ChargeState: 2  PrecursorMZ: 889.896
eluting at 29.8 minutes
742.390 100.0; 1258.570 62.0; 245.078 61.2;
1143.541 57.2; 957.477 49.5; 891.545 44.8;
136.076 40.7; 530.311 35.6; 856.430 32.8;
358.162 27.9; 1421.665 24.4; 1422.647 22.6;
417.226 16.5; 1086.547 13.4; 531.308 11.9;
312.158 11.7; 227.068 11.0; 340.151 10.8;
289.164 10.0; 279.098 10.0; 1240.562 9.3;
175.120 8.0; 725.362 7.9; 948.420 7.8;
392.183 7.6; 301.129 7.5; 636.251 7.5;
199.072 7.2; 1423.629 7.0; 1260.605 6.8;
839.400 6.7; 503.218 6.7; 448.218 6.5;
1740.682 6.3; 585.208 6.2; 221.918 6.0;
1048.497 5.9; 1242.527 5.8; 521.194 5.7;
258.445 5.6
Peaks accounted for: {"y1": 175.120, "y2": 289.164, "y3": 417.226, "y4": 530.311, "y6": 742.390, "y7": 856.430, "y8": 957.477, "y10": 1143.541, "y11": 1258.570, "b2": 245.078, "b3": 358.162, "b5": 636.251, "y6-NH3": 725.362, "y7-NH3": 839.400, "y11-H2O": 1240.562, "b2-H2O": 227.068, "b3-H2O": 340.151, "b4-H2O": 503.218, "internal YD": 279.098, "internal DIY": 392.183, "imm. Y": 136.076}
Peptide candidates: {"EDIYDGETNPDLQNR": "high"}
Modified residues: none | Explained intensity: 73% | Bonds covered: 11 of 14 | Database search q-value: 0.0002 | Protein: Altered inheritance of mitochondria protein 9, mitochondrial (AIM9, P40053) | Location: 291-305 | Organism: Saccharomyces cerevisiae | Order not shown by the fragments: E1-D2, G6-E7, P10-D11

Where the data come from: The origin of the sample is Saccharomyces cerevisiae. Sample conditions: material: mitochondria; genotype: fmp40 deletion; method: Orbitrap Exploris 480, DDA positive mode. The digesting enzyme was trypsin. Fragmentation was done with HCD.